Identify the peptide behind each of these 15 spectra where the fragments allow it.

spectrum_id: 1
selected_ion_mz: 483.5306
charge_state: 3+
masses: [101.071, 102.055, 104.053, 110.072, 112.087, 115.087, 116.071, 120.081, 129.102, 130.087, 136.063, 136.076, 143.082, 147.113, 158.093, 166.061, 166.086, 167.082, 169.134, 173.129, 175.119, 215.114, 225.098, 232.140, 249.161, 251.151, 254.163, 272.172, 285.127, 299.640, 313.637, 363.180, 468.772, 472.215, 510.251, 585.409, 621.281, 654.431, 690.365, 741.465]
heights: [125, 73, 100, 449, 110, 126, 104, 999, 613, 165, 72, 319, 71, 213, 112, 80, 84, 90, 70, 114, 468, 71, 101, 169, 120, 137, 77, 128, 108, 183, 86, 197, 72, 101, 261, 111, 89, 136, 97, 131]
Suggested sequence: HSQFS(ph)GSQFMGR
Match confidence: 0.90
Alternatives: none close
Formula: C58H86N19O21PS
Precursor error: -0.3 ppm
Organism: Neurospora crassa
Neutral mass: 1447.570 Da
Peak identities: F immonium = 120.081, y1 = 175.119, H immonium = 110.072, y4 = 510.251, y3 = 363.180, y2 = 232.140, Q immonium = 101.071, y1-NH3 = 158.093, R-NH3 immonium = 112.087, b5-H3PO4²⁺ = 285.127, b2 = 225.098, M immonium = 104.053, y5-NH3 = 621.281, b6-H3PO4²⁺ = 313.637, y2-NH3 = 215.114

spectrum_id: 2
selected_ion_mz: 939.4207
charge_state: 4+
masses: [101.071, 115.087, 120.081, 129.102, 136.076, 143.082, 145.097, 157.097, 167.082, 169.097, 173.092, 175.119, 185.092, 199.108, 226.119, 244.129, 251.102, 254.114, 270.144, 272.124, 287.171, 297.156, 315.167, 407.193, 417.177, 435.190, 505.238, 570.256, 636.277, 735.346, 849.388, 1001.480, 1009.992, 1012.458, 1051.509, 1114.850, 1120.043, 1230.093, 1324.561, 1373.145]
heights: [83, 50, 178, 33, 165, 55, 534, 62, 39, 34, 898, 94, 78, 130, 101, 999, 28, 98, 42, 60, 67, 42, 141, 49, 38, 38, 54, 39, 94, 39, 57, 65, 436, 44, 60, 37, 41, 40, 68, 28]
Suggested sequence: TAAAPSSYYSAQGYHT(ph)PPRGQPSSSLYNVMSNER
Match confidence: 0.85
Alternatives: none close
Formula: C158H237N46O57PS
Precursor error: +0.5 ppm
Organism: Neurospora crassa
Neutral mass: 3753.654 Da
Peak identities: b3 = 244.129, b2 = 173.092, a2 = 145.097, y18²⁺ = 1009.992, Y immonium = 136.076, b4 = 315.167, b3-H2O = 226.119, PSS-H2O internal = 254.114, y1 = 175.119, y5 = 636.277, Q immonium = 101.071, PS internal = 185.092, a4 = 287.171, y18-NH3²⁺ = 1001.480, PS-CO internal = 157.097, y19-H3PO4²⁺ = 1051.509, PSS internal = 272.124, y7 = 849.388, AA internal = 143.082, y4 = 505.238, AA-CO internal = 115.087, y8 = 1012.458, b4-H2O = 297.156, y20-H3PO4²⁺ = 1120.043, PS-H2O internal = 167.082, y6 = 735.346, PSSY internal = 435.190, AP internal = 169.097, SY internal = 251.102, y25-H3PO4²⁺ = 1373.145

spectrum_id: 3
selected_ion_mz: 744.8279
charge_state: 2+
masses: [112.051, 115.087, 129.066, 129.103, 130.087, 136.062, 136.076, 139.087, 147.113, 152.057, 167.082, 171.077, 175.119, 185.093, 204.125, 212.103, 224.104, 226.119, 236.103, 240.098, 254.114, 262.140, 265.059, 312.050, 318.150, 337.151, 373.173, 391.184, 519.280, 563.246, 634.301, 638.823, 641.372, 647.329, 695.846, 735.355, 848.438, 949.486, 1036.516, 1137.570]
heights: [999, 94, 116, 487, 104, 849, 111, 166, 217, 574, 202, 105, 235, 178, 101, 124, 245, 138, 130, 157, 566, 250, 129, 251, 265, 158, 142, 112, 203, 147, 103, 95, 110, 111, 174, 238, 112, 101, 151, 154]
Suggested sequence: S(ph)PSTSTITDKEDK
Match confidence: 0.70
Alternatives: SPS(ph)TSTITDKEDK 0.30
The site of the modification is ambiguous.
Organism: Neurospora crassa
Neutral mass: 1487.641 Da
Peak identities (top candidate): b3-H3PO4 = 254.114, y1-H2O = 129.103, y2 = 262.140, y6 = 735.355, y1 = 147.113, y4 = 519.280, b2-H3PO4 = 167.082, precursor-H3PO4²⁺ = 695.846, y10 = 1137.570, y9 = 1036.516, y3-H2O = 373.173, b2 = 265.059, y7 = 848.438, y3 = 391.184, y1-NH3 = 130.087, y5 = 634.301, y8 = 949.486

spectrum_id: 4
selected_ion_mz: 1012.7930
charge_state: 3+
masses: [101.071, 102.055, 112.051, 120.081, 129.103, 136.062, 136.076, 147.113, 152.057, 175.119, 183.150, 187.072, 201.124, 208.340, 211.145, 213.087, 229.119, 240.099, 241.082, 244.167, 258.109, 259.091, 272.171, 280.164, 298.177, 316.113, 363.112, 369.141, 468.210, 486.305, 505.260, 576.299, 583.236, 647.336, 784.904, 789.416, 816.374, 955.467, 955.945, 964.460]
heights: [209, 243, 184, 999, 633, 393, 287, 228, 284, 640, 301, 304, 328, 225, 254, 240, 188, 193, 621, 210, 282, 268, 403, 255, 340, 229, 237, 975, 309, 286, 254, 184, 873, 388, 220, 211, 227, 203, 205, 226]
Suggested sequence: (ac)-S(ph)EQVDLTTIPISPEGGNTNGDAAAAKDDK
Match confidence: 0.90
Alternatives: none close
Formula: C122H199N34O54P
Precursor error: -1.2 ppm
Organism: Neurospora crassa
Neutral mass: 3035.357 Da
Peak identities: b3-H3PO4 = 369.141, b5-H3PO4 = 583.236, y1-H2O = 129.103, b2-H3PO4 = 241.082, y6 = 647.336, PIS internal = 298.177, b4-H3PO4 = 468.210, DAA internal = 258.109, PIS-H2O internal = 280.164, y4 = 505.260, E immonium = 102.055, y1 = 147.113, y20²⁺ = 964.460, y8 = 789.416, Q immonium = 101.071, y20-NH3²⁺ = 955.945, y5 = 576.299

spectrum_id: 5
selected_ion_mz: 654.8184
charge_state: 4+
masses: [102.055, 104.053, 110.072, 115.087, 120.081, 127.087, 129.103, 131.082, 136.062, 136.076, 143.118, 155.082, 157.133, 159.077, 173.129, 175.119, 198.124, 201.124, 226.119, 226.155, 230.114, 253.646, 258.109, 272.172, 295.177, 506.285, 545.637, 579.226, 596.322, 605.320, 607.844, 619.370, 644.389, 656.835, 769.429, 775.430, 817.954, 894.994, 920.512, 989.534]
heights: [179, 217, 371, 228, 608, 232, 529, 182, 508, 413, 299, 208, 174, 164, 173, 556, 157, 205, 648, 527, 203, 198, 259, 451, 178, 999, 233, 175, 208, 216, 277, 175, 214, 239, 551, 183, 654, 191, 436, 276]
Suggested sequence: SSTPQMGGISGTSIPKS(ph)PGFLPHPR
Match confidence: 0.90
Alternatives: none close
Formula: C111H179N32O37PS
Precursor error: -4.7 ppm
Organism: Neurospora crassa
Neutral mass: 2615.244 Da
Peak identities: y4 = 506.285, F immonium = 120.081, y1 = 175.119, y2 = 272.172, y8 = 920.512, H immonium = 110.072, y11-H3PO4²⁺ = 607.844, y9-H3PO4 = 989.534, b3-H2O = 258.109, y11²⁺ = 656.835, M immonium = 104.053, y4²⁺ = 253.646, y5 = 619.370

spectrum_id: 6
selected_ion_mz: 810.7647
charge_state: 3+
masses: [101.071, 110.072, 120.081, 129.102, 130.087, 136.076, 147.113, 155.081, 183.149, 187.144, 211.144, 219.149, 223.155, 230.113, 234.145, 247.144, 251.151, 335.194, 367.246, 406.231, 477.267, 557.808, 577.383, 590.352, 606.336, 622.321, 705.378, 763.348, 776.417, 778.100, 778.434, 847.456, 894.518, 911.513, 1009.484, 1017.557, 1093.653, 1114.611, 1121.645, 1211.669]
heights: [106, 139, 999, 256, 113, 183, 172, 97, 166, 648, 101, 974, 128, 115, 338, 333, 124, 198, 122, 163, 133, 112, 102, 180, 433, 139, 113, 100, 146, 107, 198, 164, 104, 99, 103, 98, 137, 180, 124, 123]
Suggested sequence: FVTQS(ph)PLRPLPPGLAADLAATSK
Match confidence: 0.85
Alternatives: FVT(ph)QSPLRPLPPGLAADLAATSK 0.10
The site of the modification is ambiguous.
Formula: C107H177N28O34P
Precursor error: +0.1 ppm
Organism: Neurospora crassa
Neutral mass: 2429.272 Da
Peak identities (top candidate): F immonium = 120.081, a2 = 219.149, y13²⁺ = 606.336, y2 = 234.145, b2 = 247.144, y1-H2O = 129.102, precursor-H3PO4³⁺ isotope = 778.434, y3 = 335.194, y12 = 1114.611, y6 = 590.352, y1 = 147.113, PL-CO internal = 183.149, y9 = 847.456, y4 = 406.231, y8 = 776.417, y5 = 477.267, b10-H3PO4 = 1121.645, y13 = 1211.669, PLR internal = 367.246, TQ internal = 230.113, y1-NH3 = 130.087, y7 = 705.378, y12²⁺ = 557.808, precursor-H3PO4³⁺ = 778.100, Q immonium = 101.071, y18²⁺ = 894.518, b8 = 1009.484, PLRPL internal = 577.383, PL internal = 211.144, b8-H3PO4 = 911.513, y11 = 1017.557, PG internal = 155.081

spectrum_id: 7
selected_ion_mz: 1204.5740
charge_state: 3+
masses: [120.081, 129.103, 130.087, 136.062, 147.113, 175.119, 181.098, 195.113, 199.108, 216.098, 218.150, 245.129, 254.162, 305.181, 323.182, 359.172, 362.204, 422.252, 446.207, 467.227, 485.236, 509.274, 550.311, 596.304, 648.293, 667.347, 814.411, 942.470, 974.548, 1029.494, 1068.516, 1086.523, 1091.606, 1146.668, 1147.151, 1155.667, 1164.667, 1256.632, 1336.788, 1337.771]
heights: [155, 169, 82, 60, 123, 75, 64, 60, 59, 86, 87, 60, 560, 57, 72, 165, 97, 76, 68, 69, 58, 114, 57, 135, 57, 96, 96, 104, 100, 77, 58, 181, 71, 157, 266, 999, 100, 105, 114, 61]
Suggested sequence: TNPFNSITTPGGLVS(ph)PTAGASSAFGLGSGAFASFGSAK
Match confidence: 0.30
Alternatives: TNPFNSITT(ph)PGGLVSPTAGASSAFGLGSGAFASFGSAK 0.25; TNPFNS(ph)ITTPGGLVSPTAGASSAFGLGSGAFASFGSAK 0.15; TNPFNSIT(ph)TPGGLVSPTAGASSAFGLGSGAFASFGSAK 0.10
The site of the modification is ambiguous.
Neutral mass: 3610.700 Da
Peak identities (top candidate): y12 = 1086.523, y1-H2O = 129.103, NPF internal = 359.172, F immonium = 120.081, y6 = 596.304, y1 = 147.113, y5 = 509.274, y14 = 1256.632, y10 = 942.470, y4 = 362.204, y7 = 667.347, y8 = 814.411, y2 = 218.150, b2 = 216.098, y1-NH3 = 130.087, y11 = 1029.494, PFNS internal = 446.207, y12-H2O = 1068.516, PTAGAS internal = 485.236, y3 = 305.181

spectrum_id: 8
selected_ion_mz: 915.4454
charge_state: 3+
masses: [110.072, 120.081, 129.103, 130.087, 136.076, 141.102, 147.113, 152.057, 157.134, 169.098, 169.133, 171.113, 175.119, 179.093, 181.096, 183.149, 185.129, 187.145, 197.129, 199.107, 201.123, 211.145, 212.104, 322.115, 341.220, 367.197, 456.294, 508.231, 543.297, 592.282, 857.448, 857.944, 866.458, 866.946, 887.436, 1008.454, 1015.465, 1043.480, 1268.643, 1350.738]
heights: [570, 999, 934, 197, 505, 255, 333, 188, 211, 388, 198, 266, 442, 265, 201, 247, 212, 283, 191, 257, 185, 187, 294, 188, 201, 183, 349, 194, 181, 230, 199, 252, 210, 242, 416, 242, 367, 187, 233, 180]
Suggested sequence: SVHDRDSAFPALPTPTTASVAS(ph)PLAR
Match confidence: 0.25
Alternatives: SVHDRDSAFPALPTPTTAS(ph)VASPLAR 0.20; SVHDRDSAFPALPTPTT(ph)ASVASPLAR 0.05; SVHDRDSAFPALPT(ph)PTTASVASPLAR 0.05
The site of the modification is ambiguous.
Neutral mass: 2743.314 Da
Peak identities (top candidate): F immonium = 120.081, H immonium = 110.072, y1 = 175.119, b2-H2O = 169.098, b9 = 1015.465, y4 = 456.294, b11²⁺ = 592.282, b9²⁺ = 508.231, y14-H3PO4 = 1350.738

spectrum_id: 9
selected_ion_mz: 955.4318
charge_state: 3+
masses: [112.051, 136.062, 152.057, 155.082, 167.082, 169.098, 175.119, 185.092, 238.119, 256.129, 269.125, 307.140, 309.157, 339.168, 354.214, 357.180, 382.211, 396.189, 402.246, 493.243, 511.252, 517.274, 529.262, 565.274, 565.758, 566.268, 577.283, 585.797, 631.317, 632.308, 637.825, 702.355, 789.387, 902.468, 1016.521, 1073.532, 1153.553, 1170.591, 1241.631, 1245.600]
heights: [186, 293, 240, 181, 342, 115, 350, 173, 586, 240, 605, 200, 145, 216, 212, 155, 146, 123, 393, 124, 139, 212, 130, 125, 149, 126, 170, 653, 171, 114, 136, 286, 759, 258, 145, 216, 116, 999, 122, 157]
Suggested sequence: PSATTASTNGANGASAS(ph)PAPGNLSANDNIR
Match confidence: 0.80
Alternatives: PSATTASTNGANGAS(ph)ASPAPGNLSANDNIR 0.10
The site of the modification is ambiguous.
Organism: Neurospora crassa
Neutral mass: 2863.274 Da
Peak identities (top candidate): y11 = 1170.591, y7 = 789.387, y11²⁺ = 585.797, PGN internal = 269.125, b3-H2O = 238.119, y3 = 402.246, y1 = 175.119, b2-H2O = 167.082, y6 = 702.355, y8 = 902.468, b3 = 256.129, b4-H2O = 339.168, y10 = 1073.532, y4 = 517.274, PG internal = 155.082, b2 = 185.092, y5 = 631.317, y11-NH3²⁺ = 577.283, b4 = 357.180, PGNL internal = 382.211, y9 = 1016.521, b6-H2O = 511.252, b6 = 529.262, y12 = 1241.631, y11-NH3 = 1153.553, PA internal = 169.098

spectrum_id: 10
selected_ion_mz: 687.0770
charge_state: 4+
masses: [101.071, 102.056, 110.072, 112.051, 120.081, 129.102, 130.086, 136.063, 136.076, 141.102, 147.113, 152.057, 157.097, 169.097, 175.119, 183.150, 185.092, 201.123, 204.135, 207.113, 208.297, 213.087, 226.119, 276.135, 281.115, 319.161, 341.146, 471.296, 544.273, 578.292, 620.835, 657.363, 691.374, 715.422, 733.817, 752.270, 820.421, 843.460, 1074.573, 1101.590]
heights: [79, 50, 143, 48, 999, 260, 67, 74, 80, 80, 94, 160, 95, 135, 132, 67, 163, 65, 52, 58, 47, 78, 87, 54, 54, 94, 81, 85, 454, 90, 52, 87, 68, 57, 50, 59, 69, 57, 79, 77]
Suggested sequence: RGS(ph)GDAQSKEDIAAFSFQLIPQDGK
Match confidence: 0.75
Alternatives: RGSGDAQS(ph)KEDIAAFSFQLIPQDGK 0.15
The site of the modification is ambiguous.
Organism: Neurospora crassa
Neutral mass: 2744.279 Da
Peak identities (top candidate): F immonium = 120.081, y5 = 544.273, y1-H2O = 129.102, y1 = 147.113, y3 = 319.161, y6 = 657.363, PQ internal = 226.119, PQD internal = 341.146, Q immonium = 101.071, y1-NH3 = 130.086, b7 = 752.270, FQ internal = 276.135, y2 = 204.135, b14²⁺ = 733.817, E immonium = 102.056

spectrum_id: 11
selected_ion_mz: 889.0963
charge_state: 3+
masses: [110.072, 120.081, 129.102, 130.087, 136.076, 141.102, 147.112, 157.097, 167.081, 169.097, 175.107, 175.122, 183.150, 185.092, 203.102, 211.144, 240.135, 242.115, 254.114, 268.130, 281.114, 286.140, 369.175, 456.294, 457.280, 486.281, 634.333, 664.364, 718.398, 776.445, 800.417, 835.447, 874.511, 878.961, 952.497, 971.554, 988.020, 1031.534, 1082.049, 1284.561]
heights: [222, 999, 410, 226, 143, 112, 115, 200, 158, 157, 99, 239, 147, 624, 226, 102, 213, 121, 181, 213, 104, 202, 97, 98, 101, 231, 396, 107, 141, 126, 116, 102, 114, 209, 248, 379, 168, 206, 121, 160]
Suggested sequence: TTTTTSAFSSFPAIRPTPS(ph)PFASGR
Match confidence: 0.75
Alternatives: TTTTTSAFSSFPAIRPT(ph)PSPFASGR 0.10
The site of the modification is ambiguous.
Organism: Neurospora crassa
Neutral mass: 2664.267 Da
Peak identities (top candidate): F immonium = 120.081, b2-H2O = 185.092, y6 = 634.333, y18-H3PO4²⁺ = 952.497, y1 = 175.122, b2 = 203.102, y17-H3PO4²⁺ = 878.961, y20-H3PO4²⁺ = 1031.534, b3-H2O = 286.140, y19-H3PO4²⁺ = 988.020, PA internal = 169.097, y14-H3PO4²⁺ = 718.398, y21-H3PO4²⁺ = 1082.049, y8-H3PO4 = 800.417, PA-CO internal = 141.102, y16-H3PO4²⁺ = 835.447, a2 = 175.107

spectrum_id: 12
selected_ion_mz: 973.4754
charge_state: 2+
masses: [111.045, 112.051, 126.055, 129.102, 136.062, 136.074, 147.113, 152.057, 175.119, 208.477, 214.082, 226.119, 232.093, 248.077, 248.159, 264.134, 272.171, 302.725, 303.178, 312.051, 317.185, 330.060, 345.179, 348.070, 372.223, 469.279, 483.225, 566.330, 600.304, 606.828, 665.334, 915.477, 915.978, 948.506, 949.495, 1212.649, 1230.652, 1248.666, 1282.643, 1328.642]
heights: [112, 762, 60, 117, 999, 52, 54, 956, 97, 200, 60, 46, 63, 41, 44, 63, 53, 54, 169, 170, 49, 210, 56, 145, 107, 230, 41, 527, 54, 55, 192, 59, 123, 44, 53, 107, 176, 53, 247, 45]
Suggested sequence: SSGLSSVPASRPSS(ph)PPPGAK
Match confidence: 0.65
Alternatives: SSGLSSVPAS(ph)RPSSPPPGAK 0.15; SSGLSSVPASRPS(ph)SPPPGAK 0.10
The site of the modification is ambiguous.
Organism: Neurospora crassa
Neutral mass: 1944.936 Da
Peak identities (top candidate): y6 = 566.330, b14-H3PO4 = 1282.643, y5 = 469.279, y13-H3PO4 = 1230.652, y1-H2O = 129.102, y4 = 372.223, b3 = 232.093, b3-H2O = 214.082, b4 = 345.179, b7-H2O = 600.304, y1 = 147.113, a4 = 317.185, PGA internal = 226.119, y13 = 1328.642

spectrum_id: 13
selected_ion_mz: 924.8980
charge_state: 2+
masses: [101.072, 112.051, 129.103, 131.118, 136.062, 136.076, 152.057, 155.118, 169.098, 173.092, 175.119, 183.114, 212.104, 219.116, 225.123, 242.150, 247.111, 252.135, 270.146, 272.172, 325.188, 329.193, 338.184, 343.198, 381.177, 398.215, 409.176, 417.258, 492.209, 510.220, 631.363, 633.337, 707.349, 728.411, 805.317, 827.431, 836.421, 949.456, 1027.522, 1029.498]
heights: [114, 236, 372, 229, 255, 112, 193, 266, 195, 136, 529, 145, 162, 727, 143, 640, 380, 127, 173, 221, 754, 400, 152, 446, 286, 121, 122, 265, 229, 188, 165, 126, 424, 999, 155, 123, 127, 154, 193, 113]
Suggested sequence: M(ox)VSTGTMTES(ph)PPPVYR
Match confidence: 0.70
Alternatives: M(ox)VSTGTMT(ph)ESPPPVYR 0.20
The site of the modification is ambiguous.
Organism: Neurospora crassa
Neutral mass: 1847.781 Da
Peak identities (top candidate): y6 = 728.411, a2 = 219.116, y1 = 175.119, b2 = 247.111, b5 = 492.209, y9-H3PO4 = 1027.522, b3-CH4SO = 270.146, y5 = 631.363, y2 = 338.184, b2-CH4SO = 183.114, Y immonium = 136.076

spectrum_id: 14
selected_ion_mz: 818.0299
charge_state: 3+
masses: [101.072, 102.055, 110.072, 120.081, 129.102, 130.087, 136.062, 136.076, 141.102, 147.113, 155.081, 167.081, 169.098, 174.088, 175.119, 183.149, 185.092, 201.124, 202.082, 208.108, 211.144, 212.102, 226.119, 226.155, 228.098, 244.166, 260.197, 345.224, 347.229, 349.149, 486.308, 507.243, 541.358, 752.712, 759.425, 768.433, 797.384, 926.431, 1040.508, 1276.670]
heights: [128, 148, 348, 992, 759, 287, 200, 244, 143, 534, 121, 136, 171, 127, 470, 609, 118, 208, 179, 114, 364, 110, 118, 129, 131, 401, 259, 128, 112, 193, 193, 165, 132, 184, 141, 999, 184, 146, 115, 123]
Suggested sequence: NSFLKDPTSS(ph)PNSAEGFMDSIK
Match confidence: 0.55
Alternatives: NSFLKDPTSSPNS(ph)AEGFMDSIK 0.20; NSFLKDPTS(ph)SPNSAEGFMDSIK 0.10
The site of the modification is ambiguous.
Organism: Neurospora crassa
Neutral mass: 2451.068 Da
Peak identities (top candidate): F immonium = 120.081, y1-H2O = 129.102, y1 = 147.113, y1-NH3 = 130.087, y2 = 260.197, b3 = 349.149, y7 = 797.384, b2 = 202.082, E immonium = 102.055, y8 = 926.431, a2 = 174.088, y3 = 347.229

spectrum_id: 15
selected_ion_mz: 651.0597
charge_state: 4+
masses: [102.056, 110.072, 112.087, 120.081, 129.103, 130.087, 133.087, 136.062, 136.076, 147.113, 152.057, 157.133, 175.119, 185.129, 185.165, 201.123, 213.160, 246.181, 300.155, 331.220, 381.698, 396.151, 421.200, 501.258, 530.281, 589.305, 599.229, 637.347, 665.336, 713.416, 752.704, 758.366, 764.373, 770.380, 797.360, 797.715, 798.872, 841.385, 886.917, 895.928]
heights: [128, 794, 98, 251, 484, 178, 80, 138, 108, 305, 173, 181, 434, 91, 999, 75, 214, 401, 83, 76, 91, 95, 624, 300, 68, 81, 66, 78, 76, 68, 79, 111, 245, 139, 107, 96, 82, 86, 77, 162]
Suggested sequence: LVGFARS(ph)PPPSLNGTADHDEERR
Match confidence: 0.90
Alternatives: none close
Formula: C107H170N35O39P
Precursor error: -1.4 ppm
Organism: Neurospora crassa
Neutral mass: 2600.210 Da
Peak identities: a2 = 185.165, H immonium = 110.072, y6²⁺ = 421.200, y1 = 175.119, F immonium = 120.081, b2 = 213.160, y16²⁺ = 895.928, E immonium = 102.056, R-NH3 immonium = 112.087, y6 = 841.385, y14²⁺ = 798.872, y4 = 589.305, y16-H2O²⁺ = 886.917, y2 = 331.220, SL internal = 201.123, b7-H3PO4 = 713.416

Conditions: This sample is of Neurospora crassa origin. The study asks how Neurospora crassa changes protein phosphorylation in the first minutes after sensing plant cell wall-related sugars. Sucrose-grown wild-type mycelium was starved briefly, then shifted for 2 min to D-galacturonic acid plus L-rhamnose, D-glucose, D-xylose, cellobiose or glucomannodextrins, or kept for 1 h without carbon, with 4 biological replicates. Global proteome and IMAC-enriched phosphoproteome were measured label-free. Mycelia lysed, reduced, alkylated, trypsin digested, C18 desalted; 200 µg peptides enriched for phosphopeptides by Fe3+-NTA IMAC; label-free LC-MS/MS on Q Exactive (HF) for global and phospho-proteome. Cleaved with trypsin.